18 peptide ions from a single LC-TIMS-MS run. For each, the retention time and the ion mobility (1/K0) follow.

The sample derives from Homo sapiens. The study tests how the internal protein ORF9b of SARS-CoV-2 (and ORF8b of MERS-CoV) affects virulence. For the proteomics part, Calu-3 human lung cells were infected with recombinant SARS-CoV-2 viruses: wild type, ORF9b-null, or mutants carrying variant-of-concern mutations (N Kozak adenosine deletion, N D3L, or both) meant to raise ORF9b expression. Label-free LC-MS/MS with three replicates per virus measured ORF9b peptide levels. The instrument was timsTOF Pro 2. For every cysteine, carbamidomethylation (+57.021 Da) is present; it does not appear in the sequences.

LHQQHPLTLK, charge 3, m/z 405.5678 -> 1/K0 0.766, RT 11.1 min
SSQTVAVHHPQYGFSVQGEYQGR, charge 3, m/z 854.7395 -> 1/K0 1.007, RT 25.7 min
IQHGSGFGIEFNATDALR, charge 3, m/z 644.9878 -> 1/K0 0.870, RT 39.2 min
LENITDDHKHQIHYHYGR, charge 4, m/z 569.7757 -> 1/K0 0.831, RT 15.4 min
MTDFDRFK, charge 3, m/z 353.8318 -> 1/K0 0.701, RT 22.0 min
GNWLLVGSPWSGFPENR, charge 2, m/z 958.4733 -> 1/K0 1.145, RT 50.6 min
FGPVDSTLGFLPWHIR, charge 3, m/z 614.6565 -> 1/K0 0.891, RT 50.8 min
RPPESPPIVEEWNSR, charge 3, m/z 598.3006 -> 1/K0 0.816, RT 28.4 min
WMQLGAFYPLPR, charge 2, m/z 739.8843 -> 1/K0 1.042, RT 49.0 min
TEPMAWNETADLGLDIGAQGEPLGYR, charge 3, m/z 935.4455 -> 1/K0 1.165, RT 49.6 min
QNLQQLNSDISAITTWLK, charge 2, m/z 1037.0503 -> 1/K0 1.209, RT 53.0 min
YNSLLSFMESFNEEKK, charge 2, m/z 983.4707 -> 1/K0 1.218, RT 47.9 min
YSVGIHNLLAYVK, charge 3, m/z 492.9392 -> 1/K0 0.807, RT 41.5 min
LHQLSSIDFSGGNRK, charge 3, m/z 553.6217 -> 1/K0 0.871, RT 21.8 min
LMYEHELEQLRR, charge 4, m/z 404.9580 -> 1/K0 0.757, RT 29.2 min
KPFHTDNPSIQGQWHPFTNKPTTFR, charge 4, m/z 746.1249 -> 1/K0 0.967, RT 29.4 min
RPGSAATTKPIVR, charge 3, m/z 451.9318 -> 1/K0 0.819, RT 9.4 min
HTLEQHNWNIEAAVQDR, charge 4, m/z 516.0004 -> 1/K0 0.836, RT 28.8 min